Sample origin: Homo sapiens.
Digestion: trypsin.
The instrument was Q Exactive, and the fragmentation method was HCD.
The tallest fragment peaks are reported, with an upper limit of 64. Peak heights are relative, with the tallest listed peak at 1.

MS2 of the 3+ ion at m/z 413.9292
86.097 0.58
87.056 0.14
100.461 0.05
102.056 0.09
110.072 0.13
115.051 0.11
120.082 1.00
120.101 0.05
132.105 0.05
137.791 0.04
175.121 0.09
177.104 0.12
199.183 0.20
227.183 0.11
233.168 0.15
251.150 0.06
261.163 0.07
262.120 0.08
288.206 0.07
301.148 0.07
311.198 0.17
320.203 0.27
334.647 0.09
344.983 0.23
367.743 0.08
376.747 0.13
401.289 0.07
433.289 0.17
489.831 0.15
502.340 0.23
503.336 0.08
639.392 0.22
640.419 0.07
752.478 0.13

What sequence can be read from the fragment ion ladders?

Converting the precursor at m/z 413.9292 (3+) to neutral mass gives 1238.766 Da.

The y series is read from the C-terminus and starts from water plus a proton (19.018):
y1 175.121: +156.103 = R
y2 288.206: +113.085 = L/I
y3 401.289: +113.083 = L/I
y4 502.340: +101.051 = T
y5 639.392: +137.052 = H
y6 752.478: +113.086 = L/I
Last y ion to whole peptide (MH+): 487.30 = residues left unassigned

We read the b series from the N-terminus, starting from a proton (1.007):
b? 115.051: +114.044 = a gap consistent with N, or G + G
b? 262.120: +147.069 = F

Joining the ladders at b 262.120 and y 752.478: 226.18 = a gap consistent with L/I + L/I

Sequence with mass gaps: [114.044 Da]F[226.18 Da]LHTLLR. Any L could be I.

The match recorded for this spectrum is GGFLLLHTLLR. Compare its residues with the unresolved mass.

The gap of 114.044 is GG, calculated 114.043.
The gap of 226.18 is LL, calculated 226.168.
Calculated mass 1238.750 Da; observed 1238.766 Da.

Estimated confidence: 0.99
Labelled peaks: 175.121 is y1; 288.206 is y2; 401.289 is y3; 502.340 is y4; 639.392 is y5; 320.203 is y5++; 752.478 is y6; 376.747 is y6++; 433.289 is y7++; 489.831 is y8++; 115.051 is b2; 262.120 is b3; 311.198 is y5-H2O++; 367.743 is y6-H2O++; 87.056 is a2; 233.168 is int. FL-CO; 251.150 is int. LH; 261.163 is int. FL; 86.097 is Imm-L/I; 110.072 is Imm-H; 120.082 is Imm-F